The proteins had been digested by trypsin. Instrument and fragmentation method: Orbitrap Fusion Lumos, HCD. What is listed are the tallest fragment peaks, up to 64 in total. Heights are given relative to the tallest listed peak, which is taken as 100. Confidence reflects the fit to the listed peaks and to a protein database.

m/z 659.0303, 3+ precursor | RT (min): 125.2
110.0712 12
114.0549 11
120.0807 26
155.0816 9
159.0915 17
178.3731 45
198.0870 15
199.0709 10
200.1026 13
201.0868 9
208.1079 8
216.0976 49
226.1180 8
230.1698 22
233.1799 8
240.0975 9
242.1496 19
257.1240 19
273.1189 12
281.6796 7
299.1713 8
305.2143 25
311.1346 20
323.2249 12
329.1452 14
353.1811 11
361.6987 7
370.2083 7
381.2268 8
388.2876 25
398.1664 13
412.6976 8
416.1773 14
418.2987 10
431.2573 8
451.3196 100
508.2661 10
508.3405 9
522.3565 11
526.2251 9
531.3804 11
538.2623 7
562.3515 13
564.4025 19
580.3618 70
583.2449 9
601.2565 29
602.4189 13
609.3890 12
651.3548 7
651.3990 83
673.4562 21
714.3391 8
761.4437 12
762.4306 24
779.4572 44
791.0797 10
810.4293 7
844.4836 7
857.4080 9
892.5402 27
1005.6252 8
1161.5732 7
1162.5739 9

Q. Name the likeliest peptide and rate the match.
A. [Acetyl]-ASQSQGIQQLLQAEK[TMTpro]
How sure: 99%
Close rivals: none close

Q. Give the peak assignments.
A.
- y1, 451.3196
- y2, 580.3618
- y3, 651.3990
- y4, 779.4572
- y5, 892.5402
- y6, 1005.6252
- b1, 114.0549
- b2, 201.0868
- b3, 329.1452
- b4, 416.1773
- b6, 601.2565
- b7, 714.3391
- y2-H2O, 562.3515
- y2-H2O²⁺, 281.6796
- y4-H2O, 761.4437
- y4-NH3, 762.4306
- y4-H2O²⁺, 381.2268
- b3-H2O, 311.1346
- b4-H2O, 398.1664
- b5-H2O, 526.2251
- b6-H2O, 583.2449
- int(SQ-H2O), 198.0870
- int(QA), 200.1026
- int(SQ), 216.0976
- int(IQ), 242.1496
- int(QQ), 257.1240
- int(SQG), 273.1189
- int(QGI), 299.1713
- int(IQQ), 370.2083
- intact tag, 305.2143